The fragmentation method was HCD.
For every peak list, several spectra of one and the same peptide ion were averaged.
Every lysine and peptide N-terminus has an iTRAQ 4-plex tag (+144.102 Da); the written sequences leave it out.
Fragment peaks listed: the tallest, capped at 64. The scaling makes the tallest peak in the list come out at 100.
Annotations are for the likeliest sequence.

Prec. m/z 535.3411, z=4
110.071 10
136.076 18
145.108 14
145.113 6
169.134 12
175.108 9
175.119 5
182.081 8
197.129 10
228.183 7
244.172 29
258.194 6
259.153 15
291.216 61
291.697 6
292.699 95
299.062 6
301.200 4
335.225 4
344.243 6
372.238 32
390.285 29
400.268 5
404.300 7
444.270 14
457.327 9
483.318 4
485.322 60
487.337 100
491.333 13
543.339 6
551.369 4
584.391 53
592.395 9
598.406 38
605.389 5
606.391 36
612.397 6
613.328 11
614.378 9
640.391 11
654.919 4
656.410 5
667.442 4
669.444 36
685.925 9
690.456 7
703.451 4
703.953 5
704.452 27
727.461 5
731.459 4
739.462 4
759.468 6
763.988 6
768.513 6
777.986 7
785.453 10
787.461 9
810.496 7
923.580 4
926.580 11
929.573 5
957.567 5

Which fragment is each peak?
y1+ = 291.216, y2+ = 390.285, y3+ = 487.337, y3++ = 244.172, y4+ = 584.391, y4++ = 292.699, y5+ = 731.459, y10++ = 685.925, b1+ = 259.153, b2+ = 372.238, b3+ = 485.322, b4+ = 598.406, b5+ = 669.444, b6+ = 768.513, b9++ = 606.391, b10++ = 654.919, b11++ = 704.452, b12++ = 777.986, a2+ = 344.243, a3+ = 457.327, int PV-CO = 169.134, int PV = 197.129, int GNK = 444.270, int VGNK = 543.339, intact tag = 145.108

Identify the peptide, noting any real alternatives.
NILIAVGNKPVFPPVK
ID confidence: 0.99

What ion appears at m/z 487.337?
Peak at m/z 487.337, assigned y3+: the last 3 residues (PVK), charge 1+.